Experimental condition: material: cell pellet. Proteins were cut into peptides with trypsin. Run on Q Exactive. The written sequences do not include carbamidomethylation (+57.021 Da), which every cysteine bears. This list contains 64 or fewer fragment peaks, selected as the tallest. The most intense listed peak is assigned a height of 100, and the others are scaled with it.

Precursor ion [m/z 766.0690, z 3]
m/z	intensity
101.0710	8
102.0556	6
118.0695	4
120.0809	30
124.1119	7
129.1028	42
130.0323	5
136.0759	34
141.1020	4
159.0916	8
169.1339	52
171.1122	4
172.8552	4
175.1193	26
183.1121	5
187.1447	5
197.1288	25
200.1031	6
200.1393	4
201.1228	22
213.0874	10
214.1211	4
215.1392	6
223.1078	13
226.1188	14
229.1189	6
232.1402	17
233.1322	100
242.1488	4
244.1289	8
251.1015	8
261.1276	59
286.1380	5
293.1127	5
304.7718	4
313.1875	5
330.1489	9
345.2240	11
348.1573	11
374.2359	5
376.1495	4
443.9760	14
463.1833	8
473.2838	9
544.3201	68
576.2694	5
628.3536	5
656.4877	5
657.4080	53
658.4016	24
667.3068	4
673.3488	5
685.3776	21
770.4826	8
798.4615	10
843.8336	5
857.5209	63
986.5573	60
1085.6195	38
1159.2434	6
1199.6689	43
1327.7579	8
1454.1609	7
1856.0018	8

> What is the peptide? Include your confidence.
M(+15.99)LSYETLDKNVESIIAQLGR
Certainty: 0.99
Not ruled out: none found

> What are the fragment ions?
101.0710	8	imm Q
102.0556	6	imm E
118.0695	4	?
120.0809	30	?
124.1119	7	?
129.1028	42	?
130.0323	5	?
136.0759	34	imm Y
141.1020	4	?
159.0916	8	?
169.1339	52	?
171.1122	4	LG internal
172.8552	4	?
175.1193	26	y1
183.1121	5	LS-H2O internal
187.1447	5	TL-CO internal
197.1288	25	b2-CH4SO
200.1031	6	AQ internal
200.1393	4	?
201.1228	22	LS internal
213.0874	10	?
214.1211	4	?
215.1392	6	TL internal
223.1078	13	SY-CO internal
226.1188	14	?
229.1189	6	LD internal
232.1402	17	y2
233.1322	100	a2
242.1488	4	QL internal
244.1289	8	DK internal
251.1015	8	SY internal
261.1276	59	b2
286.1380	5	?
293.1127	5	YE internal
304.7718	4	?
313.1875	5	IAQ internal
330.1489	9	b3-H2O
345.2240	11	y3
348.1573	11	b3
374.2359	5	?
376.1495	4	?
443.9760	14	?
463.1833	8	?
473.2838	9	y4
544.3201	68	y5
576.2694	5	b5-CH4SO
628.3536	5	?
656.4877	5	?
657.4080	53	y6
658.4016	24	?
667.3068	4	?
673.3488	5	?
685.3776	21	?
770.4826	8	y7
798.4615	10	?
843.8336	5	?
857.5209	63	y8
986.5573	60	y9
1085.6195	38	y10
1159.2434	6	?
1199.6689	43	y11
1327.7579	8	y12
1454.1609	7	?
1856.0018	8	?

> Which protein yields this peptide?
Tyrosine--tRNA ligase (tyrS, A0A0B7H1I0, Treponema phagedenis), residues 89 to 108.